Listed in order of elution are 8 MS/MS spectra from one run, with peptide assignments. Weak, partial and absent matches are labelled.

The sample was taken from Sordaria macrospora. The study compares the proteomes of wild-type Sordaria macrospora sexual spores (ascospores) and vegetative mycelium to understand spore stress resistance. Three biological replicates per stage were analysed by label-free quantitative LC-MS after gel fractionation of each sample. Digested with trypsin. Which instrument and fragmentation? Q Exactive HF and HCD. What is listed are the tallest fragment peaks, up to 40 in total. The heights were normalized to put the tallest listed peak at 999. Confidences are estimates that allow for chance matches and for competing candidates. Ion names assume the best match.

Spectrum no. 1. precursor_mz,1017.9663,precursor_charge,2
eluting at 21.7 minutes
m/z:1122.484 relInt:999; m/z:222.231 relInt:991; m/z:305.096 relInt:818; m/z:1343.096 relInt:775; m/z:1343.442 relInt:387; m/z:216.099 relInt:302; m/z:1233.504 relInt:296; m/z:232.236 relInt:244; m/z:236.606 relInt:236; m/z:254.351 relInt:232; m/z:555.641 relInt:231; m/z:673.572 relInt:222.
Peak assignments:
mz,ion
216.099,b2
1122.484,y10
1233.504,y11-NH3
Peptide: TNPSTGQVQPAEEYGEEAK
Reliability: 60%

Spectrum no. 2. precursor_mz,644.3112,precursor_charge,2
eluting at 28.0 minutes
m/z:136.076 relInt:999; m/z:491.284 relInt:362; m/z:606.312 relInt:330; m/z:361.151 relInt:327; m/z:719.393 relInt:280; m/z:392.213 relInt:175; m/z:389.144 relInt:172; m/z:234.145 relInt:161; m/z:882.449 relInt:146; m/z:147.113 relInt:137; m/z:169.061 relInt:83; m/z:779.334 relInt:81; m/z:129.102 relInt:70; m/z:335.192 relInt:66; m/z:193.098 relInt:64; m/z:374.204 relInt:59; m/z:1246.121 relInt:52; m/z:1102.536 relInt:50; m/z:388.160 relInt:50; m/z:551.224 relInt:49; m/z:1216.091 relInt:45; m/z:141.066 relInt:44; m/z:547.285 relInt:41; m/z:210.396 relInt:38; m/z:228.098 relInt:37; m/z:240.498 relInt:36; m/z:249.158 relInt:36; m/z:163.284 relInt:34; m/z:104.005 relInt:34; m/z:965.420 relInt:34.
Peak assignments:
mz,ion
129.102,y1-H2O
136.076,imm. Y
147.113,y1
169.061,b2-NH3
234.145,y2
335.192,y3
374.204,y4-H2O
388.160,b4-H2O
389.144,b4-NH3
392.213,y4
491.284,y5
551.224,b5-H2O
606.312,y6
719.393,y7
779.334,b7-H2O
882.449,y8
1102.536,y10
Peptide: QGGYYIDVGTSK
Reliability: 90%
Theoretical neutral mass: 1286.6143 Da
Order not shown by the fragments: Q1-G2, G3-Y4

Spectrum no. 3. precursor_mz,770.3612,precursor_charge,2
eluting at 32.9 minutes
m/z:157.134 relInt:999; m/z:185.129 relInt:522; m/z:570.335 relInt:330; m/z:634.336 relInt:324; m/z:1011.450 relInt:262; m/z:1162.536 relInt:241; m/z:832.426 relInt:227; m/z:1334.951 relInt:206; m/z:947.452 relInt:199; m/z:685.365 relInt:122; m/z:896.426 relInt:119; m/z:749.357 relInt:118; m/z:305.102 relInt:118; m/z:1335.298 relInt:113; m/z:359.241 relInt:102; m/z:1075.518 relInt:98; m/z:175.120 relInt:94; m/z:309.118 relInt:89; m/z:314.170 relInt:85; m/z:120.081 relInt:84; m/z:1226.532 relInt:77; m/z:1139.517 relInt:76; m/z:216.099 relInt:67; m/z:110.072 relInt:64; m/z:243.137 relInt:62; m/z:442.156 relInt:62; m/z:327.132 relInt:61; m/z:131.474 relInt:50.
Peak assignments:
mz,ion
120.081,imm. F
157.134,a2
175.120,y1
185.129,b2
216.099,SQ internal
314.170,b3
359.241,y3
570.335,y6-CH4SO
634.336,y6
685.365,y7-CH4SO
749.357,y7
832.426,y8-CH4SO
896.426,y8
947.452,y9-CH4SO
1011.450,y9
1075.518,y10-CH4SO
1139.517,y10
1226.532,y11
Peptide: AIESQDFDGAM[Oxidation]ALR
Reliability: 99%
Theoretical neutral mass: 1538.7035 Da
Order not shown by the fragments: A1-I2, G9-M11, A12-L13

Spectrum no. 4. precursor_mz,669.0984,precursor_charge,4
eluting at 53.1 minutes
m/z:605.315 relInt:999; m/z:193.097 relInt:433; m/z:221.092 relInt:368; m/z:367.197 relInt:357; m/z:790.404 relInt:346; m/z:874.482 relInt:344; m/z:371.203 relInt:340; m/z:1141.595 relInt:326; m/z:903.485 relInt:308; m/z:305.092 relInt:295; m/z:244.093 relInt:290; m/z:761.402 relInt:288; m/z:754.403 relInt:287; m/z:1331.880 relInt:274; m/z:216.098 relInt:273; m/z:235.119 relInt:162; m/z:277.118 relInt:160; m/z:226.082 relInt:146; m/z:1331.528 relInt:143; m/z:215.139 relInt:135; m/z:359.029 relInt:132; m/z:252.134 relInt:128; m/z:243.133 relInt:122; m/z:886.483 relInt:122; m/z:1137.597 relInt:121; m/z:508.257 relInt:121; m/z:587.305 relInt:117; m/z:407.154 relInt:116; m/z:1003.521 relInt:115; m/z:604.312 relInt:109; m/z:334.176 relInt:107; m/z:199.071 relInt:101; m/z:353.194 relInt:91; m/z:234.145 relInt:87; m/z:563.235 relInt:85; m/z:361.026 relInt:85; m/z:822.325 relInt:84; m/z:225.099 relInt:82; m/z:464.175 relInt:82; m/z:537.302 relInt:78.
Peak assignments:
mz,ion
193.097,YG-CO internal
215.139,IT internal
216.098,a2
221.092,YG internal
225.099,HS internal
226.082,b2-H2O
234.145,y2
235.119,PH internal
243.133,EI internal
244.093,b2
277.118,FE internal
353.194,y3-H2O
367.197,PPTA internal
371.203,y3
407.154,b3
464.175,b4
508.257,y4
537.302,PGTPAI internal
563.235,b5
587.305,y5-H2O
605.315,y5
754.403,y15²⁺
822.325,b7-NH3
886.483,y8
1141.595,y11
Peptide: NEYGVFEITIPPTAPGTPAIPHHSK
Reliability: 90%
Theoretical neutral mass: 2672.3599 Da
Order not shown by the fragments: N1-E2, F6-I10, P11-A14, P15-T17, P18-I20, S24-K25

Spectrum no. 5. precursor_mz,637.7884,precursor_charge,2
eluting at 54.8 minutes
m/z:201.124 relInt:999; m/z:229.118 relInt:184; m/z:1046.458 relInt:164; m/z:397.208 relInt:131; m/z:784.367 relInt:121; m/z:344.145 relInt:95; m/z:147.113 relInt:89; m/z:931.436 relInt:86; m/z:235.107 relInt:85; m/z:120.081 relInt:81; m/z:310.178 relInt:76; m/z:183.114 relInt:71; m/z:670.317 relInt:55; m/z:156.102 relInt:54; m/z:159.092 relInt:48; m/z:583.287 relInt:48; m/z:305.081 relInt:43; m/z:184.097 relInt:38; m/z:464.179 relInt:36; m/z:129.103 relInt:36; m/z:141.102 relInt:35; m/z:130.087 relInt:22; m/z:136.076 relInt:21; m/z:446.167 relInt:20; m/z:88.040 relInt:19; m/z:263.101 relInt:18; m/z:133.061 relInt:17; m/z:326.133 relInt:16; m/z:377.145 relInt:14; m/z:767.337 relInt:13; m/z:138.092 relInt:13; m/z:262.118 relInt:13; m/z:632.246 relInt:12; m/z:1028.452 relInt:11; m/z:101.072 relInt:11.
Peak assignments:
mz,ion
88.040,a1
120.081,imm. F
129.103,y1-H2O
130.087,y1-NH3
136.076,imm. Y
147.113,y1
159.092,imm. W
201.124,a2
229.118,b2
235.107,DF-CO internal
262.118,FN internal
263.101,DF internal
310.178,y2
326.133,b3-H2O
344.145,b3
377.145,DFN internal
397.208,y3
464.179,DFNS internal
583.287,y4
670.317,y5
767.337,y6-NH3
784.367,y6
931.436,y7
1028.452,y8-H2O
1046.458,y8
Peptide: DLDFNSWSYK
Reliability: 99%
Theoretical neutral mass: 1273.5615 Da
Order not shown by the fragments: D1-L2

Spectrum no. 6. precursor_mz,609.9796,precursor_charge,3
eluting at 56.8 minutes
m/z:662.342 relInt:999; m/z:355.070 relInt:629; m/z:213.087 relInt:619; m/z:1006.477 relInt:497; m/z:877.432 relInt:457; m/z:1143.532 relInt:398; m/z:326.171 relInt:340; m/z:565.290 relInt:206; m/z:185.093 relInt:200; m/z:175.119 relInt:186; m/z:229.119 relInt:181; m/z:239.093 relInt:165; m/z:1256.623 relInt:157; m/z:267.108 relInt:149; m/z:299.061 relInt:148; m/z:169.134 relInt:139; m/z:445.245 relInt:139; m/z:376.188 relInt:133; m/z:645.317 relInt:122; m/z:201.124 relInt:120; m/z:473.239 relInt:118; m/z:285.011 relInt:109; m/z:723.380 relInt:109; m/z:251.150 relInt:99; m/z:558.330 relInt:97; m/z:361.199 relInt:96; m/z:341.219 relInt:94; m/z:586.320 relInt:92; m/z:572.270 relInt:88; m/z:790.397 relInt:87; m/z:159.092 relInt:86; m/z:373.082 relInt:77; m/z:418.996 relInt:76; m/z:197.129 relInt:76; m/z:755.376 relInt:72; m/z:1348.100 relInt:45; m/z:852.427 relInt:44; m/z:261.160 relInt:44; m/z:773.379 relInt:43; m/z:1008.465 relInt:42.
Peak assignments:
mz,ion
159.092,imm. W
169.134,a2
175.119,y1
185.093,PD-CO internal
197.129,b2
201.124,DL-CO internal
213.087,PD internal
229.119,DL internal
251.150,LH internal
261.160,LF internal
267.108,HE internal
326.171,PDL internal
361.199,y2
376.188,DLF internal
473.239,PDLF internal
565.290,y4
572.270,y9²⁺
586.320,PDLFL internal
645.317,y5-NH3
662.342,y5
723.380,PDLFLH internal
773.379,y6-NH3
790.397,y6
877.432,y7
1006.477,y8
1143.532,y9
1256.623,y10
Peptide: VPDLFLHESQPGFWR
Reliability: 99%
Theoretical neutral mass: 1826.9104 Da
Order not shown by the fragments: V1-P2, D3-F5, G12-F13

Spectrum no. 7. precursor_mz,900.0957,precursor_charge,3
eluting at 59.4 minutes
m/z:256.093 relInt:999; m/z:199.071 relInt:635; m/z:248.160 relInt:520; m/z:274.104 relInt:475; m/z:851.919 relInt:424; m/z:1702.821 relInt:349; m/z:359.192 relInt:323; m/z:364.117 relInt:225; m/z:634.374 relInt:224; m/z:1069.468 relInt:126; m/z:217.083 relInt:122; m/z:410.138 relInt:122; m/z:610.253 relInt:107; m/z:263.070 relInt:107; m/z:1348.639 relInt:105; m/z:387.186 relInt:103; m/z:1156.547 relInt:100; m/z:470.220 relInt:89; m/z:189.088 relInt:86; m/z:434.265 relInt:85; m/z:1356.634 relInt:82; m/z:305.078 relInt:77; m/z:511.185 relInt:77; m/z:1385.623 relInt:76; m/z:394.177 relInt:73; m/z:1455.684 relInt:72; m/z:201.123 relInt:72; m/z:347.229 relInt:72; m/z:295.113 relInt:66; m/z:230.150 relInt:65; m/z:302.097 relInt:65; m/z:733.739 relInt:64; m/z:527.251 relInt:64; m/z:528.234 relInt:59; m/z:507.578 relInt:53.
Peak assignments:
mz,ion
189.088,a2
199.071,b2-H2O
201.123,SI internal
217.083,b2
230.150,y2-H2O
248.160,y2
256.093,b3-H2O
263.070,DM[Oxidation] internal
274.104,b3
347.229,y3
359.192,a4
364.117,TDM[Oxidation] internal
387.186,b4
394.177,M[Oxidation]FV internal
410.138,DM[Oxidation]F internal
434.265,y4
470.220,b5-H2O
511.185,TDM[Oxidation]F internal
528.234,PC[Carbamidomethyl]GGR internal
634.374,y6
851.919,y16²⁺
1156.547,y21²⁺
1702.821,y16
Peptide: DTGITDM[Oxidation]FVPC[Carbamidomethyl]GGRPESIDLSSVTK
Reliability: 90%
Theoretical neutral mass: 2697.2626 Da
Order not shown by the fragments: D1-T2, T5-V9, P10-D19, L20-S21, T24-K25

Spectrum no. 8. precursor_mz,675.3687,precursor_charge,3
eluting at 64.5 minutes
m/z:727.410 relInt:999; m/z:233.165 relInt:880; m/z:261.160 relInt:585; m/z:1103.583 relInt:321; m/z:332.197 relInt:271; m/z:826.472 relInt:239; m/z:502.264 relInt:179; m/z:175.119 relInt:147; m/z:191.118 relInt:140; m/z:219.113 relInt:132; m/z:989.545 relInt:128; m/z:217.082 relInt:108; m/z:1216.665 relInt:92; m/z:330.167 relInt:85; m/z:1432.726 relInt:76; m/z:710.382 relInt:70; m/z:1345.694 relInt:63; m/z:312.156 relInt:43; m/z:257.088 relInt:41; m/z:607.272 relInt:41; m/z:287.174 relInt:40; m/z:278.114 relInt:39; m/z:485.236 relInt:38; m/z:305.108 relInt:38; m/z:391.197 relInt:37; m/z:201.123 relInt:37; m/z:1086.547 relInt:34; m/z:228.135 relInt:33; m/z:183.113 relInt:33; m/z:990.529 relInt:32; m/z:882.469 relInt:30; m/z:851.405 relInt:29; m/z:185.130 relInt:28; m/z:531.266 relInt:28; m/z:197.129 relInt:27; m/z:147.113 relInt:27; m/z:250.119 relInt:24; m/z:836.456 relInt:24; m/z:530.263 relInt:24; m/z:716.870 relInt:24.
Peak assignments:
mz,ion
175.119,y1
183.113,LS-H2O internal
185.130,LA internal
191.118,AF-CO internal
197.129,VP internal
201.123,LS internal
217.082,SE internal
219.113,AF internal
228.135,IN internal
233.165,a2
250.119,NY-CO internal
261.160,b2
278.114,NY internal
312.156,LSE-H2O internal
330.167,LSE internal
332.197,b3
391.197,INY internal
485.236,y4-NH3
502.264,y4
710.382,y6-NH3
716.870,y12²⁺
727.410,y6
826.472,y7
882.469,y15²⁺
989.545,y8
1086.547,y9-NH3
1103.583,y9
1216.665,y10
1345.694,y11
1432.726,y12
Peptide: FLAFLSEINYVPKPTER
Reliability: 99%
Theoretical neutral mass: 2023.0779 Da
Order not shown by the fragments: F1-L2, F4-L5, P12-K13, P14-E16